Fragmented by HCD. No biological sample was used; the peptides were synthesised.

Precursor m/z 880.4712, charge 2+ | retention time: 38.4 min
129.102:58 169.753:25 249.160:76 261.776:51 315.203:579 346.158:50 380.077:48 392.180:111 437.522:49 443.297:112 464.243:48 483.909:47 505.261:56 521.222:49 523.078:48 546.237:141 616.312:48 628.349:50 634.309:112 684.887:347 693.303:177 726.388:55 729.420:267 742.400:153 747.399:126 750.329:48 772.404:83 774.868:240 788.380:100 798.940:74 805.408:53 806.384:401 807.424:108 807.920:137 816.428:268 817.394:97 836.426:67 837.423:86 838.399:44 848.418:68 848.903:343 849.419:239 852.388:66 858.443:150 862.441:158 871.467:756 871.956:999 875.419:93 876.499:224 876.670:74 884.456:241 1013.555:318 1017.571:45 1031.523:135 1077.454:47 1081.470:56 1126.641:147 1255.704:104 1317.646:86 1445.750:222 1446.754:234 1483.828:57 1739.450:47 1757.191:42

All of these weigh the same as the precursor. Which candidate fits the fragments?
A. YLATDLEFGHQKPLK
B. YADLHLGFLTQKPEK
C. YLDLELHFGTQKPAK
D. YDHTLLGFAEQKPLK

C, that is, YLDLELHFGTQKPAK.

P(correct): 99%
Ion assignments:
871.956: precursor-NH3 2+
871.467: precursor-H2O 2+
315.203: y(3)
684.887: y(12) 2+
1013.555: y(9)
729.420: y(7)
884.456: b(7)
1446.754: b(12) isotope
876.499: y(8)
1445.750: b(12)
742.400: y(13) 2+
1126.641: y(10)
807.920: b(14) 2+ isotope
1031.523: b(8)
747.399: b(6)
443.297: y(4)
634.309: b(5)
392.180: b(3)
807.424: b(14) 2+
1255.704: y(11)
1317.646: b(11)
249.160: a(2)
798.940: y(14) 2+
129.102: y(1)-H2O
505.261: b(4)
628.349: y(11) 2+